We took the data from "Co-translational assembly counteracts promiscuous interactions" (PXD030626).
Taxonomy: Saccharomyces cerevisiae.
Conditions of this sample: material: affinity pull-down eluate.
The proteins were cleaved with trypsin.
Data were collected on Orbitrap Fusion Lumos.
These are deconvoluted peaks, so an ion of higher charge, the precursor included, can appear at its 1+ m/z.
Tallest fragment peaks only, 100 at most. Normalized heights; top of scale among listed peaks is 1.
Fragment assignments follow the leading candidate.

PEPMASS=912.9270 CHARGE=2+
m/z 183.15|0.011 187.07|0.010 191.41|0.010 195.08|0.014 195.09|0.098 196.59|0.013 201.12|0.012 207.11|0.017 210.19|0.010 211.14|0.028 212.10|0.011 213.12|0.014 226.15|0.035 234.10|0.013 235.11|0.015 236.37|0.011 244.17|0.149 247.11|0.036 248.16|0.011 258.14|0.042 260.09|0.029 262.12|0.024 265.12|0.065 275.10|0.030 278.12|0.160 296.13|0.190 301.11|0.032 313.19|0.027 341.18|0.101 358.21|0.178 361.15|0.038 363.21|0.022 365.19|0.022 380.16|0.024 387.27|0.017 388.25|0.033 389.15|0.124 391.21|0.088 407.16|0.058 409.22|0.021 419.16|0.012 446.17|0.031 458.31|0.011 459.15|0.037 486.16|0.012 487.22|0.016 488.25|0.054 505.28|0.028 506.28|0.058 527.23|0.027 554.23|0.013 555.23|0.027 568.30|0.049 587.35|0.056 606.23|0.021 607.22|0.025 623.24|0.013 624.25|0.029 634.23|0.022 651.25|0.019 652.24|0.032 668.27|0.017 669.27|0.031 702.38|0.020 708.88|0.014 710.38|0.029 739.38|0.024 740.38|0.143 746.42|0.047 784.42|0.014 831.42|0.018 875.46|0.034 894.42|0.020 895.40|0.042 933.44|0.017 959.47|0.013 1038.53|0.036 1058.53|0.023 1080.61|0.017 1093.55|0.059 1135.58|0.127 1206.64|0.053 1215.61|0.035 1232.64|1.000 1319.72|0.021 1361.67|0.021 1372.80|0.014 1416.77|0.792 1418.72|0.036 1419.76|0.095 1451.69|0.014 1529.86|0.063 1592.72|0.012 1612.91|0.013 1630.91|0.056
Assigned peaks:
387.27: y3
746.42: y6
875.46: y7
1038.53: y8
1135.58: y9
568.30: y9 2+
1232.64: y10
1361.67: y11
407.16: b3
1215.61: y10-NH3
275.10: b2-H2O
389.15: b3-H2O
446.17: b4-H2O
265.12: a2
301.11: NGE internal
487.22: EPPY internal
Interpretation: EYNGEPPYEMVELVR (near certain, 99%)
Modified residues: none | Chemical formula: C81H121N19O27S | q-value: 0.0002 | From protein: Nuclear cap-binding protein complex subunit 1 (STO1, P34160) | Position in protein: 243-257 | Species: Saccharomyces cerevisiae | Measured neutral mass: 1823.839 Da | Residues whose order the peaks leave open: E1-N3, M10-E12, L13-R15